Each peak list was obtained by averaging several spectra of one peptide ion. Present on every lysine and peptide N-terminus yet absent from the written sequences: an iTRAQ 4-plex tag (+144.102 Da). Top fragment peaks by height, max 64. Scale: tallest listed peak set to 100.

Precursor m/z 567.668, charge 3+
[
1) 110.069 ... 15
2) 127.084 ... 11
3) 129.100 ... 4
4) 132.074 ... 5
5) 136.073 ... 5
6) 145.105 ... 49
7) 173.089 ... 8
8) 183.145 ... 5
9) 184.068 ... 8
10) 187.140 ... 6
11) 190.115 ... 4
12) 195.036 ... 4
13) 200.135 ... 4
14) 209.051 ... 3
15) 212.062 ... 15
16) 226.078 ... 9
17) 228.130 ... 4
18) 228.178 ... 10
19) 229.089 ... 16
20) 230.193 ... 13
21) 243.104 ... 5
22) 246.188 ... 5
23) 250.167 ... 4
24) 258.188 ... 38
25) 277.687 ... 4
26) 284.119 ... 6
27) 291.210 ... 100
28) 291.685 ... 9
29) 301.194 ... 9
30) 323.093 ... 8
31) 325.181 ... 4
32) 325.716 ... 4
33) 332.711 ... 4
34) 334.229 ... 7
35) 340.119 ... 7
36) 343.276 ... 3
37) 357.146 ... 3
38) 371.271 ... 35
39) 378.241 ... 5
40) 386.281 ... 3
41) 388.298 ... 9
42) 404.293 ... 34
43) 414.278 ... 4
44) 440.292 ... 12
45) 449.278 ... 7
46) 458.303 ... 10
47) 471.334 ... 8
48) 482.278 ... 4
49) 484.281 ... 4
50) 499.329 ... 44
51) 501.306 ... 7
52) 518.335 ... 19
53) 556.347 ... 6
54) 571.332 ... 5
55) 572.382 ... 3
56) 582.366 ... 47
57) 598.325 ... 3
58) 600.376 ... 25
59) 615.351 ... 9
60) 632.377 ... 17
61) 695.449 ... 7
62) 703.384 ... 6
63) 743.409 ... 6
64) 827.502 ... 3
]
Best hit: IIQTINNQNNLK - secure
Mods: only the fixed ones; Theoretical neutral mass: 1699.9825 Da
Ions assigned:
intact tag 145.105
int. IN-CO 200.135
int. IN 228.130
int. NN 229.089
a1 230.193
int. NQ 243.104
b1 258.188
y1 291.210
a2 343.276
int. NNQ 357.146
b2 371.271
y2-H2O 386.281
y2 404.293
a3 471.334
b3 499.329
y3-NH3 501.306
y3 518.335
a4 572.382
b4-H2O 582.366
b4 600.376
y4-NH3 615.351
y4 632.377
b5-H2O 695.449
y5-NH3 743.409
b6 827.502

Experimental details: Species of origin: Plasmodium falciparum. Acquired with HCD fragmentation.